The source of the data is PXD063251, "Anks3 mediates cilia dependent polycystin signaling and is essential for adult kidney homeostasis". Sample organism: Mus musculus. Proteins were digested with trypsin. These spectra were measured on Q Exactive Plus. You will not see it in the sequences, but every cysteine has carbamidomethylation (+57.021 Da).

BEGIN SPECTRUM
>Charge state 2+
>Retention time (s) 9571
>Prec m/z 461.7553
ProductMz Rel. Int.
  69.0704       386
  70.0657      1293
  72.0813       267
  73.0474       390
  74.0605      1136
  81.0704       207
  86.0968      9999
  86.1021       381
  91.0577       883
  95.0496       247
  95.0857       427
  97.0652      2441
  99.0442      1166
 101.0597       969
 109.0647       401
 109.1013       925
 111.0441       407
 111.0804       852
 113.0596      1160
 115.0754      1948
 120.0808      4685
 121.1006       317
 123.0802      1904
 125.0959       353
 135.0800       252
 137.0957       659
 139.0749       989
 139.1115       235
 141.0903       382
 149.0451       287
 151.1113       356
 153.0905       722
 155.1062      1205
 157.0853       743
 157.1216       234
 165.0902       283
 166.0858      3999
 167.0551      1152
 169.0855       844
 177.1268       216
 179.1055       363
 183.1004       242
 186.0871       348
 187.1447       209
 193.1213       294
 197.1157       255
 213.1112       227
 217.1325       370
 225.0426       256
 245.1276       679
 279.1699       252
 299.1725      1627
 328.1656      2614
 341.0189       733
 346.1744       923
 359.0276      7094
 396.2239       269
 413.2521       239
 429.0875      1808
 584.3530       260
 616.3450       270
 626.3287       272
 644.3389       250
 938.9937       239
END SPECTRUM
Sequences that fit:
  QGLPFTIF (confidence 40%)
Fragment ions: [(70.0657, "immonium P"), (74.0605, "immonium T"), (86.0968, "immonium L/I"), (120.0808, "immonium F"), (166.0858, "y1"), (186.0871, "b2"), (279.1699, "y2"), (299.1725, "b3"), (328.1656, "internal-PFT-H2O"), (346.1744, "internal-PFT"), (396.2239, "b4"), (616.3450, "a6"), (626.3287, "b6-H2O"), (644.3389, "b6")]